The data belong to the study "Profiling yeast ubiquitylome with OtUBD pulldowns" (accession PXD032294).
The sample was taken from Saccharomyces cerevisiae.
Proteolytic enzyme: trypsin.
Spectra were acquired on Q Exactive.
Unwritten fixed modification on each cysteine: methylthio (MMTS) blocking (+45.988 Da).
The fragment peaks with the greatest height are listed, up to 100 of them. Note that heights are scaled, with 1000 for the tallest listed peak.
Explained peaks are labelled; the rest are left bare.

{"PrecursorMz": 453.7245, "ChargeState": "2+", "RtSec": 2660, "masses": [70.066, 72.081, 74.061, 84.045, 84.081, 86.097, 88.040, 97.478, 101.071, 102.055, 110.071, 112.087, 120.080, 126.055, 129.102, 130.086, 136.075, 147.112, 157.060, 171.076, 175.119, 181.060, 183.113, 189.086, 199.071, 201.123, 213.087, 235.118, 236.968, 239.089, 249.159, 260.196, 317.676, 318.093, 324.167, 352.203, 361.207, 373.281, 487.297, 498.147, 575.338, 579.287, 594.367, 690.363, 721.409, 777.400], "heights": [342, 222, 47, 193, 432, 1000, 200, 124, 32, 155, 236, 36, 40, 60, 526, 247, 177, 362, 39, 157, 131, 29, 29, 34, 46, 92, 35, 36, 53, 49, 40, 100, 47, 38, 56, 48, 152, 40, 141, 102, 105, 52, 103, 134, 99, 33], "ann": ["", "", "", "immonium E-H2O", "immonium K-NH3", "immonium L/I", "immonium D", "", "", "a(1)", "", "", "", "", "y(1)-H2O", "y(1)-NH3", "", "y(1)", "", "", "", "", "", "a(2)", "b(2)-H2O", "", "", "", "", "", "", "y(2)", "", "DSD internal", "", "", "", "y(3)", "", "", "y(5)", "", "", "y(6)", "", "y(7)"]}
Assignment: ESDSDLIK
Assignment confidence: very strong, 99%
Other contenders: n/a
PTMs: none | Monoisotopic mass: 905.4342 Da | Mass error: +0.3 ppm | Backbone bonds with an ion: 6 of 7 | Taxon: Saccharomyces cerevisiae | Precursor neutral mass: 905.434 Da